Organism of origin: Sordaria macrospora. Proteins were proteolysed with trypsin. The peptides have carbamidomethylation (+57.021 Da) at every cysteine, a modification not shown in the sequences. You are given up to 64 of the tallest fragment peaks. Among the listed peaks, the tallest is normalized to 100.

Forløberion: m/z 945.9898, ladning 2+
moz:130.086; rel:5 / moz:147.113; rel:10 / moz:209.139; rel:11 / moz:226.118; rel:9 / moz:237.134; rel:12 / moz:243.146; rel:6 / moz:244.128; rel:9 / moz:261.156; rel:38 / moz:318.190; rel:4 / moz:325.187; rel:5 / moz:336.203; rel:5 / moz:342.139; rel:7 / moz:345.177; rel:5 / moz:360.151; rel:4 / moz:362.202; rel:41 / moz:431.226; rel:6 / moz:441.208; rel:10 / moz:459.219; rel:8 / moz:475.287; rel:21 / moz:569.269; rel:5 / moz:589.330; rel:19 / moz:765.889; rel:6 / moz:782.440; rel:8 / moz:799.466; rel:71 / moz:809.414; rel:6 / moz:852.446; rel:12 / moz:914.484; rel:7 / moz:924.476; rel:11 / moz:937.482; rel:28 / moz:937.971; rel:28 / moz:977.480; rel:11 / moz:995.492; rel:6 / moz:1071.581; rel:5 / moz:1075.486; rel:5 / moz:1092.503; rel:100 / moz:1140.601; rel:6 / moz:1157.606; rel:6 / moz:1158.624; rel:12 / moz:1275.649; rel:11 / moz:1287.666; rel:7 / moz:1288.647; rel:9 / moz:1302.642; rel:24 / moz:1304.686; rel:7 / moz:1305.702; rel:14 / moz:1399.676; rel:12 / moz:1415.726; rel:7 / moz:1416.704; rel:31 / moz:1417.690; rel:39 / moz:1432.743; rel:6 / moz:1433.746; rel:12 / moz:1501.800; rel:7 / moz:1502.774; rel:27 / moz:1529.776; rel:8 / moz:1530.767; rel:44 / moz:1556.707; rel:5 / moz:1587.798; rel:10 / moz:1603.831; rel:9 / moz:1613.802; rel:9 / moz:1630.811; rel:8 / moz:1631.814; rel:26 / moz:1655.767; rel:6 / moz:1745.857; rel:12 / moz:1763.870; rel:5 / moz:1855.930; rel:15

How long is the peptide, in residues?
It contains 18 residues.

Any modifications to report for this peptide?
The answer is no.

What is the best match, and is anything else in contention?
TSGGGVQFSRDPLNLTNK - 99%

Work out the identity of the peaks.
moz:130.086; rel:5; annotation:y1-NH3 / moz:147.113; rel:10; annotation:y1 / moz:209.139; rel:11; annotation:? / moz:226.118; rel:9; annotation:? / moz:237.134; rel:12; annotation:? / moz:243.146; rel:6; annotation:y2-H2O / moz:244.128; rel:9; annotation:y2-NH3 / moz:261.156; rel:38; annotation:y2 / moz:318.190; rel:4; annotation:? / moz:325.187; rel:5; annotation:int(PLN) / moz:336.203; rel:5; annotation:? / moz:342.139; rel:7; annotation:b5-H2O / moz:345.177; rel:5; annotation:y3-NH3 / moz:360.151; rel:4; annotation:b5 / moz:362.202; rel:41; annotation:y3 / moz:431.226; rel:6; annotation:a6 / moz:441.208; rel:10; annotation:b6-H2O / moz:459.219; rel:8; annotation:b6 / moz:475.287; rel:21; annotation:y4 / moz:569.269; rel:5; annotation:b7-H2O / moz:589.330; rel:19; annotation:y5 / moz:765.889; rel:6; annotation:? / moz:782.440; rel:8; annotation:y7-NH3 / moz:799.466; rel:71; annotation:y7 / moz:809.414; rel:6; annotation:? / moz:852.446; rel:12; annotation:? / moz:914.484; rel:7; annotation:y8 / moz:924.476; rel:11; annotation:? / moz:937.482; rel:28; annotation:parent-NH3^2 / moz:937.971; rel:28; annotation:? / moz:977.480; rel:11; annotation:b10 / moz:995.492; rel:6; annotation:? / moz:1071.581; rel:5; annotation:? / moz:1075.486; rel:5; annotation:b11-NH3 / moz:1092.503; rel:100; annotation:b11 / moz:1140.601; rel:6; annotation:y10-NH3 / moz:1157.606; rel:6; annotation:? / moz:1158.624; rel:12; annotation:? / moz:1275.649; rel:11; annotation:? / moz:1287.666; rel:7; annotation:y11-NH3 / moz:1288.647; rel:9; annotation:? / moz:1302.642; rel:24; annotation:b13 / moz:1304.686; rel:7; annotation:y11 / moz:1305.702; rel:14; annotation:? / moz:1399.676; rel:12; annotation:? / moz:1415.726; rel:7; annotation:y12-NH3 / moz:1416.704; rel:31; annotation:? / moz:1417.690; rel:39; annotation:? / moz:1432.743; rel:6; annotation:y12 / moz:1433.746; rel:12; annotation:? / moz:1501.800; rel:7; annotation:? / moz:1502.774; rel:27; annotation:? / moz:1529.776; rel:8; annotation:b15 / moz:1530.767; rel:44; annotation:? / moz:1556.707; rel:5; annotation:? / moz:1587.798; rel:10; annotation:? / moz:1603.831; rel:9; annotation:? / moz:1613.802; rel:9; annotation:b16-NH3 / moz:1630.811; rel:8; annotation:b16 / moz:1631.814; rel:26; annotation:? / moz:1655.767; rel:6; annotation:? / moz:1745.857; rel:12; annotation:? / moz:1763.870; rel:5; annotation:? / moz:1855.930; rel:15; annotation:?

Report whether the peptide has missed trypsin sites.
Yes, 1; the enzyme did not cut after R10.

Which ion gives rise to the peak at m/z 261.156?
The m/z 261.156 peak is y2, meaning the last 2 residues (NK), charge 1+.

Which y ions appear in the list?
y1, y2, y3, y4, y5, y7, y8, y11 and y12.

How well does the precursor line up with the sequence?
The calculated value is m/z 945.9870, and the resulting error is +2.9 ppm.